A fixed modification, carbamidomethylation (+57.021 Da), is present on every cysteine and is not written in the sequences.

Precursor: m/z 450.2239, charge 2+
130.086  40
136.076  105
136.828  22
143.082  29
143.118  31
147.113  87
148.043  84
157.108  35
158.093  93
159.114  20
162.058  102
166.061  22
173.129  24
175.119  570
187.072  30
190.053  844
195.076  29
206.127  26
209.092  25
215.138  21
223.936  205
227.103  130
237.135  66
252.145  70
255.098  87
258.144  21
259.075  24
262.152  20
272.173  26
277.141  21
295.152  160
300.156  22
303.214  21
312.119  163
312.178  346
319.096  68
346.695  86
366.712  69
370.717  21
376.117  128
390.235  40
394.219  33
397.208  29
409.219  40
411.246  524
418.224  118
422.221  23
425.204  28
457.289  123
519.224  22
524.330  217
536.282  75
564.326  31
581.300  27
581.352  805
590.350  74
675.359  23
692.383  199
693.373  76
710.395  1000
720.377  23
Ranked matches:
#1 [Acetyl]-M[Oxidation]EGIVHR (99%)
PTMs: acetylation on the N-terminus and oxidation on M1
Chemical formula: C37H62N12O12S
Precursor error: +0.2 ppm
Intensity explained: 78%
Backbone bonds with an ion: 6 of 6
Order not fixed by the main ion series: none
Fragment assignments:
157.11 y1-H2O+
158.09 y1-NH3+
162.06 a1+
175.12 y1+
187.07 EG internal
190.05 b1+
237.14 VH internal
255.10 b2-CH4SO+
295.15 y2-NH3+
300.16 EGI internal
312.12 b3-CH4SO+
312.18 y2+
319.10 b2+
346.70 y6-H2O++
376.12 b3+
394.22 y3-NH3+
411.25 y3+
418.22 parent-CH4SO++
425.20 b4-CH4SO+
524.33 y4+
564.33 y5-NH3+
581.35 y5+
692.38 y6-H2O+
693.37 y6-NH3+
710.40 y6+

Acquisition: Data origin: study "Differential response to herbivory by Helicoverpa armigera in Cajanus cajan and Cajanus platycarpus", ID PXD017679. Material from Cajanus cajan was analysed. Recorded for this sample: material: leaf. Enzymatic digestion was performed using trypsin. Instrument of acquisition: Q Exactive HF.